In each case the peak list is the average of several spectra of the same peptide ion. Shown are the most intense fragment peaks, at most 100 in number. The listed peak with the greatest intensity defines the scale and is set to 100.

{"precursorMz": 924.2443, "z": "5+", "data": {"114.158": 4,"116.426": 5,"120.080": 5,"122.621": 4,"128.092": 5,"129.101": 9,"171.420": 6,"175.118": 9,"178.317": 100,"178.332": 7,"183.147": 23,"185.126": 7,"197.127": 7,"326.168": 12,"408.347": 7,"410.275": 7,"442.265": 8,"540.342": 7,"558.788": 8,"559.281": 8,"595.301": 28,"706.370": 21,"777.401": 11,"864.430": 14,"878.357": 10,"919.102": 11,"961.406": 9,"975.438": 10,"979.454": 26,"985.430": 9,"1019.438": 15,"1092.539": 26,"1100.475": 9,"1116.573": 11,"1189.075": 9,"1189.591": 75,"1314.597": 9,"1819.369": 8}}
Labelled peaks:
| m/z | ion |
|---|---|
| 1189.591 | y11 |
| 595.301 | y11++ |
| 979.454 | y9 |
| 1092.539 | y10 |
| 706.370 | y6 |
| 864.430 | y8 |
| 326.168 | int(PLD) |
| 1116.573 | b10 |
| 777.401 | y7 |
| 175.118 | y1 |
| 442.265 | b4 |
| 558.788 | b10++ |
| 559.281 | b10++ isotope |
| 185.126 | b2 |
| 120.080 | immonium F |
Putative peptide: IAKEPISM(+15.99)ETPIGDDEDSHLGDFIEDTTLELPLDSATTESLR (confidence 0.60)

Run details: Sampled organism(s): Escherichia coli. Fragmentation used: HCD.